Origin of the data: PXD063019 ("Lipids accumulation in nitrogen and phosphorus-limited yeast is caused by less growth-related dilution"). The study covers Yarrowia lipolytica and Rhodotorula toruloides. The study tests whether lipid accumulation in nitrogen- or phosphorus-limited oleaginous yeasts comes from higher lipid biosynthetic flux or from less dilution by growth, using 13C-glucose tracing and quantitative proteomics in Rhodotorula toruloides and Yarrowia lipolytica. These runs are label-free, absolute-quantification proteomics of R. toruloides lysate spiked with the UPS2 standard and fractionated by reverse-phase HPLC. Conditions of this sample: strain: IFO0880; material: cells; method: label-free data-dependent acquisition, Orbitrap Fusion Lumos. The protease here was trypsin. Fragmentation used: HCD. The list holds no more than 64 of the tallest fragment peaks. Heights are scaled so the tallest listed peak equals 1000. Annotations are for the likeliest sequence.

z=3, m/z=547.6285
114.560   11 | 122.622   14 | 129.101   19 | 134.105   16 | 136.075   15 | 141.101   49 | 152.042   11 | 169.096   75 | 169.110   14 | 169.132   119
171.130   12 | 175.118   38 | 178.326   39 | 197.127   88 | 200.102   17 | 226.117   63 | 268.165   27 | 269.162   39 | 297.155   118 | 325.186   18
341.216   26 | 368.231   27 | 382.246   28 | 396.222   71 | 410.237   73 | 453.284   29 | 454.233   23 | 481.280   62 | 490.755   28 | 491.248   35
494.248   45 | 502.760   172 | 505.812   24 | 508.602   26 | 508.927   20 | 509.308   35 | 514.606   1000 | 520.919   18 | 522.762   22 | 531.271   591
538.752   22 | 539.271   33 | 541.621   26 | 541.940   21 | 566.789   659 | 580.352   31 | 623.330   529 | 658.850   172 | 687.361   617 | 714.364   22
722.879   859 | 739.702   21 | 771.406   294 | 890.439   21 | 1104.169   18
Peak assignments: 175.118 = y1; 454.233 = y10(2+); 502.760 = y11(2+); 531.271 = y12(2+); 566.789 = y13(2+); 623.330 = y14(2+); 658.850 = y15(2+); 687.361 = y16(2+); 722.879 = y17(2+); 771.406 = y18(2+); 514.606 = y18(3+); 197.127 = b2; 268.165 = b3; 325.186 = b4; 396.222 = b5; 509.308 = b6; 890.439 = y10-17; 494.248 = y11-17(2+); 522.762 = y12-17(2+); 714.364 = y17-17(2+); 169.132 = a2; 368.231 = a5; 541.621 = p-18(3+); 141.101 = PA-28 internal; 169.096 = PA internal; 200.102 = AGA internal; 226.117 = PAG internal; 297.155 = PAGA internal; 410.237 = PAGAL internal; 481.280 = PAGALA internal
Possible identities:
* VPAGALAGPPGGGGGGHRR - 99%
Theoretical neutral mass: 1639.8655 Da; Explained intensity: 91%; Cleavages seen: 10 of 18; Precursor neutral mass: 1639.864 Da; Order not shown by the fragments: P10-R18